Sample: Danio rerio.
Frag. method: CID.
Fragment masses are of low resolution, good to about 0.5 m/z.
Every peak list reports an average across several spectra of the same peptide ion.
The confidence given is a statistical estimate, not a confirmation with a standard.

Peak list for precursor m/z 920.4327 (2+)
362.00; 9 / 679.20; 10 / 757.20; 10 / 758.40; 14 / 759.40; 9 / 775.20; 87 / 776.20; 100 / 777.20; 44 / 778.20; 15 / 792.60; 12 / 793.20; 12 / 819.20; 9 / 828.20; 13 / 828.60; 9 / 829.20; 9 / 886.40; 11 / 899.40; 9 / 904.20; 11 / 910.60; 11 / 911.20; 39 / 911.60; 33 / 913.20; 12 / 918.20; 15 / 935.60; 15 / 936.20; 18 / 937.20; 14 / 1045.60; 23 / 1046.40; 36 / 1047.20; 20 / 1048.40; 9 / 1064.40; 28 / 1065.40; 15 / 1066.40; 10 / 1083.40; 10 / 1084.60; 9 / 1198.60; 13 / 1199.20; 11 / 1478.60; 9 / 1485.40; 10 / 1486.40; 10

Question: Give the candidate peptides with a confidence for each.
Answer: IAAVGTEDFC[Carbamidomethyl]PPGYNTK (firm)

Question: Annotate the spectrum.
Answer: 776.20 is y7; 777.20 is y7+i; 911.20 is parent-H2O²⁺; 1046.40 is b10-H2O; 1064.40 is b10; 936.20 is y8; 1065.40 is b10+i; 918.20 is y8-H2O; 828.20 is y15²⁺; 1198.60 is y10; 792.60 is y14²⁺; 904.20 is b9; 886.40 is b9-H2O; 1083.40 is y9; 1486.40 is y13+i; 1485.40 is y13; 757.20 is b8; 679.20 is y6; 362.00 is y3; 1478.60 is b14; 1084.60 is y9+i

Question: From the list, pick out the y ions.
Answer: y3, y6, y7, y8, y9, y10, y13, y14 and y15.

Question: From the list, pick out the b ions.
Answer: b8, b9, b10 and b14.

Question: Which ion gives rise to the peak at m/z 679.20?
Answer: m/z 679.20: y6, the last 6 residues (PGYNTK), charge 1+.

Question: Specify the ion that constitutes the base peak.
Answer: The signal at m/z 776.20 is annotated y7: the last 7 residues (PPGYNTK), charge 1+.